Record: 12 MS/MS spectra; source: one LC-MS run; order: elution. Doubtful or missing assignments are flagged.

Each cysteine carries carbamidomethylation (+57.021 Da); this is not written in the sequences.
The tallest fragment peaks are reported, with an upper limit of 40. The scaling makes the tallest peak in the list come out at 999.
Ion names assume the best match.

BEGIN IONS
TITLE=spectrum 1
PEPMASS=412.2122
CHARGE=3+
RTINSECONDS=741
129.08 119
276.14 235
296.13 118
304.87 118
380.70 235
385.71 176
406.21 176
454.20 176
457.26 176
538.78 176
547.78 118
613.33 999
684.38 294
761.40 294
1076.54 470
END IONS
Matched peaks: 613.33 [y5] | 684.38 [y6] | 1076.54 [y10] | 538.78 [y10 2+] | 454.20 [b5] | 276.14 [b6 2+] | 406.21 [prec-H2O 3+]
Peptide call: ASHASPADTHLK
Chance of being right: 90%

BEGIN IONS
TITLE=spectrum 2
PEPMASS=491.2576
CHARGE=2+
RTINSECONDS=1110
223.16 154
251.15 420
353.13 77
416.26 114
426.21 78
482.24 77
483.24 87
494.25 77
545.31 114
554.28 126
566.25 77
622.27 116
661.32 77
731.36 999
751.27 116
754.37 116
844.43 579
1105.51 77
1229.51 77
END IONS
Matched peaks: 416.26 [y3] | 545.31 [y4] | 731.36 [y6] | 844.43 [y7] | 251.15 [b2] | 566.25 [b5] | 661.32 [b6-H2O] | 223.16 [a2]
Peptide call: HLGEELQR
Chance of being right: 90%

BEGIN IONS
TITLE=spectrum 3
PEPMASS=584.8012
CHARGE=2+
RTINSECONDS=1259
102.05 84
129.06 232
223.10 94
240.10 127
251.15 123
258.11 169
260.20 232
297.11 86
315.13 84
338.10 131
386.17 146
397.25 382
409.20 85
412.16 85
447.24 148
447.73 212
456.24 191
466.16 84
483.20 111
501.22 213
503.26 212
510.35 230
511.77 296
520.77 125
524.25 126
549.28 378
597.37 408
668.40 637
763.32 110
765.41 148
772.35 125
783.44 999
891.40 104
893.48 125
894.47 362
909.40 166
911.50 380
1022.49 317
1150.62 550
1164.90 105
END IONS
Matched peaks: 260.20 [y2] | 397.25 [y3] | 597.37 [y5] | 668.40 [y6] | 783.44 [y7] | 911.50 [y8] | 520.77 [y9 2+] | 549.28 [y10 2+] | 129.06 [b2] | 258.11 [b3] | 386.17 [b4] | 772.35 [b8] | 909.40 [b9] | 1022.49 [b10] | 765.41 [y7-H2O] | 893.48 [y8-H2O] | 894.47 [y8-NH3] | 447.24 [y8-H2O 2+] | 447.73 [y8-NH3 2+] | 511.77 [y9-H2O 2+] | 240.10 [b3-H2O] | 891.40 [b9-H2O]
Peptide call: AGEQDASIHLK
Chance of being right: 99%

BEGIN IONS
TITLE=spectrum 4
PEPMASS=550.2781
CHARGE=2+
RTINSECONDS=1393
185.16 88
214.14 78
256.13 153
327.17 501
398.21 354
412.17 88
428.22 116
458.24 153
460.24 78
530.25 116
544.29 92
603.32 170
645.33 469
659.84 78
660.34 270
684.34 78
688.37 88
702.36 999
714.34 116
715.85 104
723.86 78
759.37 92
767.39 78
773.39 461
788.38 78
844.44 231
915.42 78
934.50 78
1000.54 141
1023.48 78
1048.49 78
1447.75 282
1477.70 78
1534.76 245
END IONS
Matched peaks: 645.33 [y6] | 702.36 [y7] | 773.39 [y8] | 844.44 [y9] | 458.24 [y10 2+] | 256.13 [b3] | 327.17 [b4] | 398.21 [b5] | 684.34 [y7-H2O]
Peptide call: (+42.01)-AAAAAGPASSQR
Chance of being right: 90%

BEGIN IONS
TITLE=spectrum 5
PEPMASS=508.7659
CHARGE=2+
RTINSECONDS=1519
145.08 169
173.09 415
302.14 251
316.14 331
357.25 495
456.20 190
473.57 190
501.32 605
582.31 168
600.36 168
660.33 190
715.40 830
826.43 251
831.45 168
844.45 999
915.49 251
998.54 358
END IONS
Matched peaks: 357.25 [y3] | 600.36 [y6] | 715.40 [y7] | 844.45 [y8] | 915.49 [y9] | 173.09 [b2] | 302.14 [b3] | 826.43 [y8-H2O]
Peptide call: TAEDVGSPLK
Chance of being right: 99%

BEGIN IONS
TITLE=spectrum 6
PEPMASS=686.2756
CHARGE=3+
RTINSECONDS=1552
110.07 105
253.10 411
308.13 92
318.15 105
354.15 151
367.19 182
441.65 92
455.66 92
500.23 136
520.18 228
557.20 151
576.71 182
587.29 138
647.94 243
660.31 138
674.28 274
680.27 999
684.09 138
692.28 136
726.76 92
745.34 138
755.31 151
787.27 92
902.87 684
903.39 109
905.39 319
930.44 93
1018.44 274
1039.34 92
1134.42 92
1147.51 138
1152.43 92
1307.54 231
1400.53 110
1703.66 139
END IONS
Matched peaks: 587.29 [y5] | 745.34 [y7] | 905.39 [y8] | 1147.51 [y10] | 1307.54 [y11] | 1703.66 [y15] | 902.87 [y16 2+] | 647.94 [y17 3+] | 253.10 [b2] | 455.66 [b8 2+] | 1039.34 [b9] | 520.18 [b9 2+] | 1152.43 [b10] | 1134.42 [b10-H2O] | 726.76 [b13-H2O 2+] | 680.27 [prec-H2O 3+] | 110.07 [imm H]
Peptide call: DHTSGDHCELCASGYYGK
Chance of being right: 90%

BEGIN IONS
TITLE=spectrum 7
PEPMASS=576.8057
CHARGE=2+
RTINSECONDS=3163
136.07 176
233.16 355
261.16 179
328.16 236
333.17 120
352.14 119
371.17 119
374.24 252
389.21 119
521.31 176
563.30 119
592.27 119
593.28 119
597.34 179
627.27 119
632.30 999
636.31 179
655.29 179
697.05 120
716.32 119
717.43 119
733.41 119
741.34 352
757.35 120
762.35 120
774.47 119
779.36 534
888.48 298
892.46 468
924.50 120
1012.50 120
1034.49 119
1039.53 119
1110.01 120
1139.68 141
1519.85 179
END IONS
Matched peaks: 632.30 [y6] | 779.36 [y7] | 892.46 [y8] | 1039.53 [y9] | 261.16 [b2] | 374.24 [b3] | 521.31 [b4] | 762.35 [y7-NH3] | 233.16 [a2]
Peptide call: LFLFPGESSR
Chance of being right: 90%

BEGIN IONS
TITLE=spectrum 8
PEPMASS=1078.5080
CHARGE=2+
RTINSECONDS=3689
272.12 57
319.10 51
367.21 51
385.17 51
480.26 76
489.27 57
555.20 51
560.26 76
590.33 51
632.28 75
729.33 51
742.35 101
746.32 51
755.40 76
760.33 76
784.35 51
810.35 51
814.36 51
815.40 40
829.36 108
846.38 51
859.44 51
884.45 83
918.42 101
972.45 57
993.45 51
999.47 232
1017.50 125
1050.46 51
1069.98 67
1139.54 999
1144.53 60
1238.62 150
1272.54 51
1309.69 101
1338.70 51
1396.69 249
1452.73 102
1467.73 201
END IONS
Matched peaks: 480.26 [y3] | 755.40 [y5] | 1139.54 [y9] | 1238.62 [y10] | 1396.69 [y12] | 1467.73 [y13] | 999.47 [y17 2+] | 760.33 [b7] | 829.36 [b8-H2O] | 1069.98 [prec-NH3 2+]
Peptide call: GTLQCEASAVPSAEFQWFK
Chance of being right: 90%

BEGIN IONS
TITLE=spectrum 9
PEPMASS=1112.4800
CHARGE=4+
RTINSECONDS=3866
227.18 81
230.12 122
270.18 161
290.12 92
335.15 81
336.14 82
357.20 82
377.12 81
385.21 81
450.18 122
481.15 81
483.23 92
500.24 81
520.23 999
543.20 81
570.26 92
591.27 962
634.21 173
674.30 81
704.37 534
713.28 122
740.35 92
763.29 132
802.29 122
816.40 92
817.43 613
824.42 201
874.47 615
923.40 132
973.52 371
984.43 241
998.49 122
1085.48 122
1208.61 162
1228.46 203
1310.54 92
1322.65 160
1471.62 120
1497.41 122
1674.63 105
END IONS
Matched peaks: 335.15 [y2] | 520.23 [y4] | 591.27 [y5] | 817.43 [y7] | 874.47 [y8] | 973.52 [y9] | 1322.65 [y12] | 824.42 [b7] | 1471.62 [b12] | 483.23 [b4-NH3]
Peptide call: DIRDPNLCEPCTCDPAGSENGGICDGYTDFSVGLIAGQCR
Chance of being right: 60%

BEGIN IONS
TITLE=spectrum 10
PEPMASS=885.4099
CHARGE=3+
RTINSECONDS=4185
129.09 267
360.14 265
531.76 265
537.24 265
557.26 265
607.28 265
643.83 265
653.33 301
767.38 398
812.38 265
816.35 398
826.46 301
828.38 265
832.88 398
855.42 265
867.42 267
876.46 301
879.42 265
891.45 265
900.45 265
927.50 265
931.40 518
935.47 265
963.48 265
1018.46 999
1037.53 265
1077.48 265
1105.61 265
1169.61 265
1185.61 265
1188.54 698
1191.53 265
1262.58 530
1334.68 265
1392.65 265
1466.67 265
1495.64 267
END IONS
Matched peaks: 931.40 [y7] | 1188.54 [y10] | 607.28 [b5] | 1191.53 [b10] | 1262.58 [b11] | 1466.67 [b13] | 557.26 [y9-H2O 2+] | 1392.65 [b12-NH3]
Peptide call: VYDTQLENVEAFGGLSDFCNTFK
Chance of being right: 60%

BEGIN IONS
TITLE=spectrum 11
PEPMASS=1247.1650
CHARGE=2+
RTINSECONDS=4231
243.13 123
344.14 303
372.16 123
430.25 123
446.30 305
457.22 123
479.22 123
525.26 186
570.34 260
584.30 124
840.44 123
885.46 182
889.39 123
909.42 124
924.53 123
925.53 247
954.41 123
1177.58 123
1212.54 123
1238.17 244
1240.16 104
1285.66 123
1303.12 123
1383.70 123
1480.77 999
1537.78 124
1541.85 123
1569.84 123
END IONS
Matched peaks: 446.30 [y4] | 924.53 [y8] | 1480.77 [y13] | 344.14 [b3] | 457.22 [b4] | 885.46 [b8] | 1569.84 [b14] | 1238.17 [prec-H2O 2+]
Peptide call: DVEILLDSKPVSSWPAYFSIVK
Chance of being right: 90%

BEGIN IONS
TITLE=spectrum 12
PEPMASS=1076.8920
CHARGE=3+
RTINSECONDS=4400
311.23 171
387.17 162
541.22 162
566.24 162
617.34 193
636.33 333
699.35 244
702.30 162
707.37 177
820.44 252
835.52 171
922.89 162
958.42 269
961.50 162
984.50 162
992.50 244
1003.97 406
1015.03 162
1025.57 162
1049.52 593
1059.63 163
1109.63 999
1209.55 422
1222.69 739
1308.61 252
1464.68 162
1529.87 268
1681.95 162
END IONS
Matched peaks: 636.33 [y6] | 992.50 [y10] | 1049.52 [y11] | 1209.55 [y12] | 1308.61 [y13] | 1003.97 [y20 2+] | 1109.63 [b10] | 1222.69 [b11]
Peptide call: IIAQVLEDNLLPGAICSLVCGGADIGTTMAR
Chance of being right: 60%

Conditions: Taxon: Mus musculus. The study sets up a method to isolate brain capillaries from a single mouse brain for proteomic analysis of the blood-brain barrier. This deposit holds the adult mouse data: brain capillary fractions and whole brain lysates, later compared with neonatal capillary fractions. Conditions of this sample: time: adult. Digestion of the proteins employed trypsin. Run on TripleTOF 5600.